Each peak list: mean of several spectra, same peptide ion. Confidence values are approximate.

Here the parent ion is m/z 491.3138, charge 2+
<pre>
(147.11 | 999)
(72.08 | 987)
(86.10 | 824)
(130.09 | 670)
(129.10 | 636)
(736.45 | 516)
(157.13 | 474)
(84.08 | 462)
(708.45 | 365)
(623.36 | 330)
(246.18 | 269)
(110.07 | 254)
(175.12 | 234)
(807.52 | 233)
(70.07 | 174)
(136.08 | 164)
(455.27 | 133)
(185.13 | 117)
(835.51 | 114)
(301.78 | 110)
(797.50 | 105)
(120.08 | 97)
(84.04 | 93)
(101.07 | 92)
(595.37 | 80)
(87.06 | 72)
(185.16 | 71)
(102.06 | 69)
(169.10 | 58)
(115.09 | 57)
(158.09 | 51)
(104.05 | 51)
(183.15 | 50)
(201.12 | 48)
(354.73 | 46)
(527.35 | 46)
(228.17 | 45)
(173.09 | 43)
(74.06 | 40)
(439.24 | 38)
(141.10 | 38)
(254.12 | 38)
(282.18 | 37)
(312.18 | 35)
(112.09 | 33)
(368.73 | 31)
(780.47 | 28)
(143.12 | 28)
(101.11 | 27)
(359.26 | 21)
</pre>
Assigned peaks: y1 (147.11), y2 (246.18), y3 (359.26), y5 (527.35), y7 (797.50), b2 (185.13), b4 (455.27), b6 (623.36), b6(2+) (312.18), b7 (736.45), b7(2+) (368.73), b8 (835.51), y1-H2O (129.10), y1-NH3 (130.09), y2-H2O (228.17), y7-NH3 (780.47), a2 (157.13), a6 (595.37), a7 (708.45), a8 (807.52), int. PA-CO (141.10), int. PA (169.10), int. PAL (282.18), int. NRPA (439.24), imm P (70.07), imm V (72.08), imm K-NH3 (84.08), imm L/I (86.10), imm N (87.06), imm K (101.11), imm R-NH3 (112.09)
Proposed peptide: AINRPALVK 99%
Protein's organism: Escherichia coli; Residues whose order the peaks leave open: A1-I2, N3-R4, P5-A6

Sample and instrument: The sample is from Escherichia coli. The fragmentation method was HCD.